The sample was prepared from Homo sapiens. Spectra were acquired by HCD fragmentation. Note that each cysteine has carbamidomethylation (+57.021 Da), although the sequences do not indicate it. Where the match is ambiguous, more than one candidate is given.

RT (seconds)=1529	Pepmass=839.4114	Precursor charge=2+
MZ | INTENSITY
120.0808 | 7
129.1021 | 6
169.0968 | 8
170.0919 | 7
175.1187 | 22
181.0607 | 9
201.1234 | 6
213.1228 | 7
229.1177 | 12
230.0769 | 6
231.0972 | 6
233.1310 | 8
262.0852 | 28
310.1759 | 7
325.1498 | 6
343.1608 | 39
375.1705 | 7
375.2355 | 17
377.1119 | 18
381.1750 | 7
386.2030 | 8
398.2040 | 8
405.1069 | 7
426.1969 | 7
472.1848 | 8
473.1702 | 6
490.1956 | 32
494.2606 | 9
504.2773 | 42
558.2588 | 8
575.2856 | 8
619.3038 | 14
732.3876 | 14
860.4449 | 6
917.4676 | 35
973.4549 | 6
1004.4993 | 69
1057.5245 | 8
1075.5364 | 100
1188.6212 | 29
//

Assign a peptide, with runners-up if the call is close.
LDNM(ox)IASGQLDESIR (prob. 99%)

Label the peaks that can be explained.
[(1075.5364, "y10"), (1004.4993, "y9"), (504.2773, "y4"), (343.1608, "b3"), (917.4676, "y8"), (490.1956, "b4"), (1188.6212, "y11"), (262.0852, "int. NM(ox)"), (175.1187, "y1"), (377.1119, "int. DNM(ox)"), (375.2355, "y3"), (619.3038, "y5"), (732.3876, "y6"), (229.1177, "b2"), (1057.5245, "y10-18"), (386.2030, "int. SGQL"), (472.1848, "b4-18"), (426.1969, "b4-64"), (375.1705, "int. NM(ox)I"), (860.4449, "y7"), (201.1234, "a2"), (230.0769, "int. DN"), (325.1498, "b3-18"), (473.1702, "b4-17")]

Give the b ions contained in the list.
b2, b3 and b4.

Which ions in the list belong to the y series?
y1, y3, y4, y5, y6, y7, y8, y9, y10 and y11.

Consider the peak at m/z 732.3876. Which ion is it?
Ion: y6. m/z: 732.3876. Corresponds to the last 6 residues (LDESIR), charge 1+.